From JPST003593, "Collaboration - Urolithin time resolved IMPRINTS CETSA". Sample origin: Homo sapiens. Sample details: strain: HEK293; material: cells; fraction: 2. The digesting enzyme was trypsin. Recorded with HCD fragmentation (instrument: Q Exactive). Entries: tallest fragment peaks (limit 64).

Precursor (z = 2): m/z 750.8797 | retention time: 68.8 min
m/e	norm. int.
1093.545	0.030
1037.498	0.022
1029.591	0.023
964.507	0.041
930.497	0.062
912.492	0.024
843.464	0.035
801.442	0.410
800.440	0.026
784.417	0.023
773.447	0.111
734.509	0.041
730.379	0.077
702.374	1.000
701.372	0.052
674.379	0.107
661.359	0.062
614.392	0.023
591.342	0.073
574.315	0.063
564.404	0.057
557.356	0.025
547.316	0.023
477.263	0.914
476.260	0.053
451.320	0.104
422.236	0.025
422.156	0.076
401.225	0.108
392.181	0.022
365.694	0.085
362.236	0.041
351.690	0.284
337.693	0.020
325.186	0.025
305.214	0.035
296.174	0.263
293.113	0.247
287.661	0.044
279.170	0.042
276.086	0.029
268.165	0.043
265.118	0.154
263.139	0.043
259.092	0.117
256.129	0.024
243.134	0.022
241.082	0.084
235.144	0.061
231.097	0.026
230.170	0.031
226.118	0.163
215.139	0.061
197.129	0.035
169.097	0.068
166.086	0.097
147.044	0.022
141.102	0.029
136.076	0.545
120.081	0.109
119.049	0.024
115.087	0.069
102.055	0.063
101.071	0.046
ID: [+304.2071]-GDPQVYEELF
Match confidence: 99%
Modifications: a TMTpro tag on the N-terminus
Elemental formula: C63[13C]7H102N12[15N]2O22
Calculated monoisotopic mass: 1499.7469 Da
Explained intensity: 71%
Backbone bonds with an ion: 9 of 9
From protein: Eukaryotic translation initiation factor 3 subunit L (EIF3L, Q9Y262)
Protein positions: 404-413
Species: Homo sapiens
Peak annotations:
  702.374 b4+
  477.263 b2+
  136.076 immonium Y
  801.442 b5+
  293.113 int(YE)
  226.118 int(PQ)
  265.118 int(YE-CO)
  259.092 int(EE)
  773.447 a5+
  120.081 immonium F
  674.379 a4+
  166.086 y1+
  241.082 int(EE-H2O)
  422.156 int(YEE)
  574.315 b3+
  102.055 immonium E
  215.139 int(EL-CO)
  235.144 int(VY-CO)
  101.071 immonium Q
  263.139 int(VY)
  279.170 y2+
  964.507 b6+
  362.236 b1+
  305.214 tag ion
  1093.545 b7+
  231.097 int(EE-CO)
  325.186 int(PQV)
  784.417 b5-NH3+
  392.181 int(VYE)
  243.134 int(EL)